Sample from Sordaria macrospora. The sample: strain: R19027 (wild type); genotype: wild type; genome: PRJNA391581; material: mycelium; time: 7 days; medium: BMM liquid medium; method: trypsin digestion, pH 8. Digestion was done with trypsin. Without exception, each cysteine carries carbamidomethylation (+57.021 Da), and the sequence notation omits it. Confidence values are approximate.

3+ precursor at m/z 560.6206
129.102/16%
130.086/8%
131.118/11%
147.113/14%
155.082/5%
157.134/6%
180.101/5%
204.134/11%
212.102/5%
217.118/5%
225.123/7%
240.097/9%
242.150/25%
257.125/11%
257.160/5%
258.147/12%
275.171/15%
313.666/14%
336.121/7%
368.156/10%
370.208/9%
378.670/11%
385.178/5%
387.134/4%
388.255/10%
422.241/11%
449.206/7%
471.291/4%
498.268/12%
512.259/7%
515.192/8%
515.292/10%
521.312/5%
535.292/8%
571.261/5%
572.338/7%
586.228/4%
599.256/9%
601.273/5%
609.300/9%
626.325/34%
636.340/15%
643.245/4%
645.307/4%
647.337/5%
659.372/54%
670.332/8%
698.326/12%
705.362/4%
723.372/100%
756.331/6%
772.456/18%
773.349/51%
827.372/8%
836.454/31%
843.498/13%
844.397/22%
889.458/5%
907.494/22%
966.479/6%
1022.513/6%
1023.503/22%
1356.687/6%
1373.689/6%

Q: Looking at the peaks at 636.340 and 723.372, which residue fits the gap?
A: A gap of 87.032 fits serine (S), residue mass 87.032.

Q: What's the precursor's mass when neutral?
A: The m/z less the proton mass (1.00728), all multiplied by 3, is 1678.840 Da.

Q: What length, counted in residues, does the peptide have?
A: A total of 14 residues.

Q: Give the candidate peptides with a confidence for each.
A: LQQQQM(+15.99)AISTM(+15.99)LQK
Certainty: 99%
Competing matches: none

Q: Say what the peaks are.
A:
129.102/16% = y1-H2O
130.086/8% = y1-NH3
131.118/11% = unassigned
147.113/14% = y1
155.082/5% = unassigned
157.134/6% = unassigned
180.101/5% = unassigned
204.134/11% = unassigned
212.102/5% = unassigned
217.118/5% = unassigned
225.123/7% = b2-NH3
240.097/9% = unassigned
242.150/25% = b2
257.125/11% = int(QQ)
257.160/5% = y2-H2O
258.147/12% = y2-NH3
275.171/15% = y2
313.666/14% = unassigned
336.121/7% = int(STM(+15.99))
368.156/10% = unassigned
370.208/9% = b3
378.670/11% = unassigned
385.178/5% = unassigned
387.134/4% = unassigned
388.255/10% = y3
422.241/11% = unassigned
449.206/7% = int(ISTM(+15.99))
471.291/4% = y4-CH4SO
498.268/12% = b4
512.259/7% = unassigned
515.192/8% = unassigned
515.292/10% = unassigned
521.312/5% = unassigned
535.292/8% = y4
571.261/5% = unassigned
572.338/7% = y5-CH4SO
586.228/4% = unassigned
599.256/9% = unassigned
601.273/5% = unassigned
609.300/9% = b5-NH3
626.325/34% = b5
636.340/15% = y5
643.245/4% = unassigned
645.307/4% = unassigned
647.337/5% = unassigned
659.372/54% = y6-CH4SO
670.332/8% = unassigned
698.326/12% = unassigned
705.362/4% = y6-H2O
723.372/100% = y6
756.331/6% = b6-NH3
772.456/18% = y7-CH4SO
773.349/51% = unassigned
827.372/8% = b7-NH3
836.454/31% = y7
843.498/13% = y8-CH4SO
844.397/22% = b7
889.458/5% = unassigned
907.494/22% = y8
966.479/6% = unassigned
1022.513/6% = unassigned
1023.503/22% = unassigned
1356.687/6% = unassigned
1373.689/6% = unassigned

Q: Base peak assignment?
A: At m/z 723.372: y6, corresponding to the last 6 residues (STMLQK), charge 1+.

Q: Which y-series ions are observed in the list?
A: y1, y2, y3, y4, y5, y6, y7 and y8.

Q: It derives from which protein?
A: HSF-type DNA-binding domain-containing protein (SMACR_06240, A0A8S8ZTQ3), residues 317 to 330.